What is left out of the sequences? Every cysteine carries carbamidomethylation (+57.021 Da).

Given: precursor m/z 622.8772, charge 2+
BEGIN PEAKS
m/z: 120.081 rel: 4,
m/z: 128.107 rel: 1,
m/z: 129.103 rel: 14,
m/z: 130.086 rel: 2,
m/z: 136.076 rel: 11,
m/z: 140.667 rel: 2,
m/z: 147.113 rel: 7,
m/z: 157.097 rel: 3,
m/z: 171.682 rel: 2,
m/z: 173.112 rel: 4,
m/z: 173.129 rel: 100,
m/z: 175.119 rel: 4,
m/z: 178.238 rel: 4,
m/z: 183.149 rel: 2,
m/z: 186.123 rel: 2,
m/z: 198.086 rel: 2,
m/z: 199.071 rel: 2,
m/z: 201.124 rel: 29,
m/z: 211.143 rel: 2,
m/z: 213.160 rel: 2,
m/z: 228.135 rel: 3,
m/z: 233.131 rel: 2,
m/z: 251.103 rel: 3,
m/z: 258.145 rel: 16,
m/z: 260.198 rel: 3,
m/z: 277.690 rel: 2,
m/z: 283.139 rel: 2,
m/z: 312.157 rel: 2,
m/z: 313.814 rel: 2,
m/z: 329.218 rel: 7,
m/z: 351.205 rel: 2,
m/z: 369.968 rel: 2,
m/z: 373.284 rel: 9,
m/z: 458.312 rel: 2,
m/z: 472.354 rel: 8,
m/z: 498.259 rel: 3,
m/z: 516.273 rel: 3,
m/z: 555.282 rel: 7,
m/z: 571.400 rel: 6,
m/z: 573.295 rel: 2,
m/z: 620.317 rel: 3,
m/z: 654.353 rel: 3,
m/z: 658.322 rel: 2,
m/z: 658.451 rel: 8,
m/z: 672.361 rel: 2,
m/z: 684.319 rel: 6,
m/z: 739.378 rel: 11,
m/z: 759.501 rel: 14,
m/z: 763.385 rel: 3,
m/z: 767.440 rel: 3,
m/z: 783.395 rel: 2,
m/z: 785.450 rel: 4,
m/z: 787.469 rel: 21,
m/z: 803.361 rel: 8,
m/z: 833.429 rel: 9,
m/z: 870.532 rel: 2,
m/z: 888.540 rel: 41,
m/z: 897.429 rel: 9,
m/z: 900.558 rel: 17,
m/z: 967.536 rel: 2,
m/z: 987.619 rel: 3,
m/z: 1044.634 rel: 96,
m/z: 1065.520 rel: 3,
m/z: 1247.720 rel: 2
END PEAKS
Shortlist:
* TVGVETSVVLLK	0.50
* TVGVETSVVILK	0.50
The sequence fits with Ile and with Leu.
Neutral mass: 1243.740 Da
Fragment matches (top candidate): y1-H2O+ 129.103 | y1-NH3+ 130.086 | y1+ 147.113 | internal-VG 157.097 | a2+ 173.129 | b2+ 201.124 | internal-VL 213.160 | b3+ 258.145 | y2+ 260.198 | y3+ 373.284 | y4+ 472.354 | y6+ 658.451 | y7+ 759.501 | y8-H2O+ 870.532 | y8+ 888.540 | b10-H2O+ 967.536 | y9+ 987.619 | y10+ 1044.634

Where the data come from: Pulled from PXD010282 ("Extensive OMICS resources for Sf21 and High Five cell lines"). The study covers Spodoptera frugiperda and Trichoplusia ni. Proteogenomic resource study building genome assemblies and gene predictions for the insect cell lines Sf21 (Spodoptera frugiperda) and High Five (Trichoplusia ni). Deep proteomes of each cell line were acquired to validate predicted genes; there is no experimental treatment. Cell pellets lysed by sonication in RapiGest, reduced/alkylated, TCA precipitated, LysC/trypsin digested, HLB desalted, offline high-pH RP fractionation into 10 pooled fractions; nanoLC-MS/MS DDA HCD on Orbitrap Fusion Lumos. Sample details: strain: High Five; material: cells; extract: tryptic peptides, high pH reversed-phase prefractionated; method: MaxQuant Andromeda peak list, HCD FTMS. Digestion enzyme: trypsin. The peak lists were processed by MaxQuant, which moves fragments of known charge to their 1+ m/z.